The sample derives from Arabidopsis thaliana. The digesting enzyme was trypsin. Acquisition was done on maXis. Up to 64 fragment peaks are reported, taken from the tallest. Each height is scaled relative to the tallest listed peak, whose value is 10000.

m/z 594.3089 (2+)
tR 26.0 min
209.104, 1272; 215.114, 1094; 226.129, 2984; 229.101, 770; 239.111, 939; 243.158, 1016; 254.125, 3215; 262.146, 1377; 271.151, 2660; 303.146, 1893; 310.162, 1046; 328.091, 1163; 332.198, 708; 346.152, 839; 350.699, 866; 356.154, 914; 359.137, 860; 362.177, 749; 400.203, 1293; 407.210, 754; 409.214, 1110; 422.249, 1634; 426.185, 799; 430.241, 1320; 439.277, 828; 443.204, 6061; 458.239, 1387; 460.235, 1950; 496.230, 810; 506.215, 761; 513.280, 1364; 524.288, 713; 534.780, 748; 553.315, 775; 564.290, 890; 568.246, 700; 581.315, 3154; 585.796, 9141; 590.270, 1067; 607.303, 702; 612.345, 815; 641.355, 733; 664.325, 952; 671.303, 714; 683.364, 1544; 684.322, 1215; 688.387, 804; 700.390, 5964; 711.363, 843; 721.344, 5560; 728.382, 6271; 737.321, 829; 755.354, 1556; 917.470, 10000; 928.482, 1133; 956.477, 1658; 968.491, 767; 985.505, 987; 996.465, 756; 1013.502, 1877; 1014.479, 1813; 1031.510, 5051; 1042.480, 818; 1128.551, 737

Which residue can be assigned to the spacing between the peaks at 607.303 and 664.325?
The spacing of 57.022 matches glycine (G), whose residue mass is 57.021.

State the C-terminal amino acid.
R, arginine.

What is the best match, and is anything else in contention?
RNPVGGFPMGR 99%

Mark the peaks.
m/z 215.114: y_2-NH3
m/z 229.101: int. PM
m/z 243.158: a_2
m/z 254.125: b_2-NH3
m/z 271.151: b_2
m/z 346.152: y_3-NH3
m/z 443.204: y_4-NH3
m/z 458.239: int. PVGGF
m/z 460.235: y_4
m/z 524.288: b_5
m/z 564.290: b_6-NH3
m/z 581.315: b_6
m/z 585.796: precursor-NH3^2
m/z 590.270: y_5-NH3
m/z 607.303: y_5
m/z 664.325: y_6
m/z 700.390: a_7
m/z 711.363: b_7-NH3
m/z 721.344: y_7
m/z 728.382: b_7
m/z 917.470: y_9
m/z 928.482: a_9
m/z 956.477: b_9
m/z 985.505: a_10
m/z 996.465: b_10-NH3
m/z 1013.502: b_10
m/z 1014.479: y_10-NH3
m/z 1031.510: y_10

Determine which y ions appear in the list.
y4, y5, y6, y7, y9 and y10.

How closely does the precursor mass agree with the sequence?
The calculated m/z equals 594.3087; accordingly, the error equals +0.3 ppm.

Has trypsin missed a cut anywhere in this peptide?
The sequence shows 1: after R1.